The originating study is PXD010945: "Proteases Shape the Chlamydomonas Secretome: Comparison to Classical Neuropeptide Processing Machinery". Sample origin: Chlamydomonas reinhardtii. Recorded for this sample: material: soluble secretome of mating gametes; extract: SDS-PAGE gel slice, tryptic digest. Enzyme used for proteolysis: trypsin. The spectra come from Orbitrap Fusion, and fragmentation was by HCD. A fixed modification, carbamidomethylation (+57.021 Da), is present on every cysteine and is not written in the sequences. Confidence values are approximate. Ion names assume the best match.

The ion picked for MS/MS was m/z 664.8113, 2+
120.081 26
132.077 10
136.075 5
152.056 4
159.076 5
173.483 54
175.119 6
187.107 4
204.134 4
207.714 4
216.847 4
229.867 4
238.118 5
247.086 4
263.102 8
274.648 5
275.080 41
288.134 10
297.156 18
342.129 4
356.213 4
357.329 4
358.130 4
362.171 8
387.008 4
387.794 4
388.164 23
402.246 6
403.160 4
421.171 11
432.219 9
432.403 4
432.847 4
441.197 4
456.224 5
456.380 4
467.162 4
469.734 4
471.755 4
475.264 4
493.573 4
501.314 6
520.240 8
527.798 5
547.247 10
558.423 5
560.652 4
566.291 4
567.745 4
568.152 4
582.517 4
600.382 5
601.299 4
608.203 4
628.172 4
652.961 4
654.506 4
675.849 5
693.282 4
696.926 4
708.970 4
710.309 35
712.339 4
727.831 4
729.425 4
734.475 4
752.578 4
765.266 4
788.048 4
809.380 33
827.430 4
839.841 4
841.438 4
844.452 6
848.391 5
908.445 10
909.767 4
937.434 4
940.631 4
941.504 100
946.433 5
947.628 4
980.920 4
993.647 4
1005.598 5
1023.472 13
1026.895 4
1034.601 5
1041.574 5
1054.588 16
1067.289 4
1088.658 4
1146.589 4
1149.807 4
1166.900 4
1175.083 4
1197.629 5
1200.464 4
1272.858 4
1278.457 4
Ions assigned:
y2+	204.134
y4+	432.219
y5+	547.247
y6+	710.309
y7+	809.380
y8+	908.445
y9+	1023.472
b2+	159.076
b4+	421.171
b5+	520.240
y2-NH3+	187.107
y6-NH3+	693.282
b3-H2O+	288.134
b4-H2O+	403.160
b6-H2O+	601.299
FDV internal	362.171
imm(F)	120.081
imm(Y)	136.075
Hits:
#1 GTFDVVYDNNGK - 99%
Modified residues: none
Elemental formula: C58H85N15O21
Mass error: +2.7 ppm
Matched intensity: 26%
Measured neutral mass: 1327.608 Da
Residues the ladder does not order: G1-T2, G11-K12
Another precursor seems to contribute: NCLPDEVVVQR, 2+, precursor 664.83. Ions: y1+ 175.119, b2+ 275.080, b3+ 388.164, y3+ 402.246, y4+ 501.314, y5+ 600.382, y6+ 729.425, y7+ 844.452, y8+ 941.504, y9+ 1054.588